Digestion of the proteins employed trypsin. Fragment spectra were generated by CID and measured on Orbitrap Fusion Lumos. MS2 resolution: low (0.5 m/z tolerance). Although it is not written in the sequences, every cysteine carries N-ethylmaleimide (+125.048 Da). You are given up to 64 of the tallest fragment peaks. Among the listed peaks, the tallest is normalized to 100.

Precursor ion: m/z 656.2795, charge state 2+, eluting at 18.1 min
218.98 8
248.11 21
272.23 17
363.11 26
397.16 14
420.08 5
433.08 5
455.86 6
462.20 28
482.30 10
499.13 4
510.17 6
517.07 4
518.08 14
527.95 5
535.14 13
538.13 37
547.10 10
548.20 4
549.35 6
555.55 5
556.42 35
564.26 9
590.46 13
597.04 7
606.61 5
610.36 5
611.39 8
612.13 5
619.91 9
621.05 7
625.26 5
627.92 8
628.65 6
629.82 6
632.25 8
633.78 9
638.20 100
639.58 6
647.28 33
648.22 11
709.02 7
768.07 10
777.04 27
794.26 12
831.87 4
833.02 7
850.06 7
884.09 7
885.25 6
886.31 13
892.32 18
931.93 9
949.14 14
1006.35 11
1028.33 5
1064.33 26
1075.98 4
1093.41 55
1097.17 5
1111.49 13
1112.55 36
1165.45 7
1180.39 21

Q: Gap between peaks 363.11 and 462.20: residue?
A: The observed gap, 99.09, agrees with the residue mass of valine (V), 99.07.

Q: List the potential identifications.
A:
* MSSNDEWVDTK (near certain, 99%)

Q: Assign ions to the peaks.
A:
b2	218.98
y2	248.11
y3	363.11
b4	420.08
y4	462.20
b5-H2O	517.07
b5-NH3	518.08
b5	535.14
y9-H2O 2+	538.13
y9 2+	547.10
prec-H2O 2+	647.28
y5	648.22
y7	892.32
y8	1006.35
b9	1064.33
y9	1093.41
b10	1165.45
y10	1180.39

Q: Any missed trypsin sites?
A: None were missed.